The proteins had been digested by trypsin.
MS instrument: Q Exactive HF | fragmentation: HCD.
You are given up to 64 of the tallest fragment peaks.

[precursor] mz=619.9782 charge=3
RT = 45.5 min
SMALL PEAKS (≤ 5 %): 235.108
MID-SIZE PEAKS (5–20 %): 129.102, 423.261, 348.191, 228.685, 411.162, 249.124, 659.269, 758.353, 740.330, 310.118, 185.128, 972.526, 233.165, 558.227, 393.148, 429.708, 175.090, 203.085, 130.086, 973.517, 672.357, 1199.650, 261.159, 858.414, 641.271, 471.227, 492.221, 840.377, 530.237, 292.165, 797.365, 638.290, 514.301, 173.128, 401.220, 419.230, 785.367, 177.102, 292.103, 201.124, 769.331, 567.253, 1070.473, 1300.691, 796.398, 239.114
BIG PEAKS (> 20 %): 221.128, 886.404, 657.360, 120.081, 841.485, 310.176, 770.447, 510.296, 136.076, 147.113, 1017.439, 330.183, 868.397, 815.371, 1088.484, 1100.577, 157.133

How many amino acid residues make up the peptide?
The peptide is 17 residues long.

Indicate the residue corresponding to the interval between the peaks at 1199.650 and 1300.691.
Gap 101.041: threonine (T), residue mass 101.048.

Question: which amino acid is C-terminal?
Lysine (K)

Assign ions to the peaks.
147.113: y1 +K
310.176: y2 +Y
423.261: y3 +L
510.296: y4 +S
657.360: y5 +F
770.447: y6 +L
841.485: y7 +A
972.526: y8 +M
1100.577: y10 +GA
1199.650: y11 +V
1300.691: y12 +T
249.124: b2 +TF
558.227: b5 +GDH
659.269: b6 +T
758.353: b7 +V
815.371: b8 +G
886.404: b9 +A
1017.439: b10 +M
1088.484: b11 +A
129.102: y1-H2O
130.086: y1-NH3
292.165: y2-H2O
796.398: y15-H2O++
641.271: b6-H2O
740.330: b7-H2O
797.365: b8-H2O
868.397: b9-H2O
1070.473: b11-H2O
221.128: a2
530.237: a5
858.414: a9
157.133: AL-CO internal
173.128: TV-CO internal
175.090: AM-CO internal
185.128: AL internal
201.124: TV internal
203.085: AM internal
233.165: LF-CO internal
235.108: FS internal
239.114: HT internal
261.159: LF internal
310.118: GDH internal
330.183: LFS-H2O internal
348.191: LFS internal
411.162: GDHT internal
419.230: ALFS internal
120.081: imm(F)
136.076: imm(Y)

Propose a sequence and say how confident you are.
TFGDHTVGAMALFSLYK
ID confidence: very high, 99%
Other candidates: none

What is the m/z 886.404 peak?
Ion b9 is the peak at m/z 886.404: the first 9 residues (TFGDHTVGA), charge 1+.

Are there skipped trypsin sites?
Zero missed sites.

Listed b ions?
b2, b5, b6, b7, b8, b9, b10 and b11.

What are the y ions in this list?
y1, y2, y3, y4, y5, y6, y7, y8, y10, y11 and y12.